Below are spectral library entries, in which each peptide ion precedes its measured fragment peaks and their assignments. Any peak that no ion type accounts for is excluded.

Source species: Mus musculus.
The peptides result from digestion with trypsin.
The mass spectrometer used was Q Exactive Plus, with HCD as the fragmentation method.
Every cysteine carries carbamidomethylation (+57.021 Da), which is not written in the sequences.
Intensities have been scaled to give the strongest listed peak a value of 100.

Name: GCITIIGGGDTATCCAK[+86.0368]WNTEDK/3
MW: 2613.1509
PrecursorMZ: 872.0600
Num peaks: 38
129.102 21 y1-18
130.086 12 y1-17
133.043 26 imm. C(cam)
147.113 20 y1
159.092 21 imm. W
187.145 37 int IT-28
190.064 15 a2
197.128 13 int IT-18
215.139 34 int IT
216.098 20 int NT
218.060 100 b2
262.088 9 int TC
262.141 44 y2
286.176 8 int AK[+86.0368]
287.100 17 int GGGD
301.131 7 int WN
303.148 8 a3
310.212 13 int ITI-18
328.226 10 int ITI
331.145 28 b3
373.172 20 y3-18
391.185 13 y3
414.181 78 b4-18
422.118 6 int TCC
432.193 34 b4
446.205 14 int CAK[+86.0368]
492.232 39 y4
527.265 34 b5-18
545.276 14 b5
589.255 13 y5-17
606.275 57 y5
774.342 10 y6-18
792.352 83 y6
989.457 8 y7-17
1006.486 35 y7
1077.518 30 y8
1237.557 20 y9
1397.585 17 y10
Conf.: highly likely, 90%

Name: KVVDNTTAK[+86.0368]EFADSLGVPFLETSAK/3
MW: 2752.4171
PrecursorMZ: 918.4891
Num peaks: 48
120.081 44 imm. F
129.103 26 y1-18
130.085 6 y1-17
147.113 10 y1
161.091 6 int TS-28
171.113 5 int LG
189.087 9 int TS
191.118 5 int FA-28
203.066 5 int DS
217.135 15 int PF-28
218.151 6 y2
219.113 9 int FA
243.134 5 int LE
245.129 22 int PF
274.104 7 int ADS
286.177 7 int AK[+86.0368]
305.183 9 y3
327.238 5 b3
344.182 10 int K[+86.0368]E
358.212 12 int PFL
406.232 22 y4
415.225 5 b8^2
442.262 6 b4
446.745 9 y8^2
487.255 15 int PFLE
513.286 6 b9-18^2
517.266 4 y5-18
522.288 8 b9^2
535.275 14 y5
539.288 5 b5-17
577.808 4 b10-18^2
586.815 7 b10^2
588.305 7 int PFLET
648.357 17 y6
660.348 5 b11^2
758.412 6 b7
795.428 11 y7
829.448 23 b8
874.462 8 y8-18
892.481 100 y8
991.544 10 y9
1043.589 17 b9
1048.574 53 y10
1161.654 6 y11
1172.616 34 b10
1174.614 7 b21^2
1248.678 6 y12
1346.674 5 y13-17
Conf.: highly likely, 90%